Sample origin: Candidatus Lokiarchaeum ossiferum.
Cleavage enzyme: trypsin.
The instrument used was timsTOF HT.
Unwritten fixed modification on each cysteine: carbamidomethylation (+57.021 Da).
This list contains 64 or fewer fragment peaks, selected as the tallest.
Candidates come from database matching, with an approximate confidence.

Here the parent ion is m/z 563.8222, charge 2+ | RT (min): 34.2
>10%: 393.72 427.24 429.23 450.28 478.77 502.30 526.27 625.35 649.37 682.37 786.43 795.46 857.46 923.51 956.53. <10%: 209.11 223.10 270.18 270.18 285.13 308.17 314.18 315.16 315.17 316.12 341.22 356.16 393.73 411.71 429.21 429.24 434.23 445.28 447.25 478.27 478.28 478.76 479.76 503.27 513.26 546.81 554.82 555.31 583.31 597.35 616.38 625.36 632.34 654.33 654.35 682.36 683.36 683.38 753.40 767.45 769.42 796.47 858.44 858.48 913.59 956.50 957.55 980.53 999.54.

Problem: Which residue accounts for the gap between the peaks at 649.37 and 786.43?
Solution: The distance between the peaks is 137.06, which fits the residue mass of histidine (H), 137.06.

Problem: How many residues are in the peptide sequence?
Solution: Residues: 11.

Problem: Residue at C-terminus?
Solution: K = lysine.

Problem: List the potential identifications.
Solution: GIVAHFGLQGK
How sure: 0.99

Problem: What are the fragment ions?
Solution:
  857.46 y8
  786.43 y7
  649.37 y6
  393.72 y7^2
  502.30 y5
  956.53 y9
  478.77 y9^2
  923.51 b9
  625.35 b6
  795.46 b8
  450.28 a5
  429.23 y8^2
  682.37 b7
  980.53 b10
  314.18 y3-H2O
  632.34 y6-NH3
  555.31 precursor-NH3^2
  270.18 b3
  445.28 y4
  597.35 a6
  478.27 b5
  341.22 b4
  554.82 precursor-H2O^2
  285.13 HF internal
  767.45 a8
  308.17 VAH internal
  315.17 y3-NH3

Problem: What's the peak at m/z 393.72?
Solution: m/z 393.72 represents y7^2, namely the last 7 residues (HFGLQGK), charge 2+.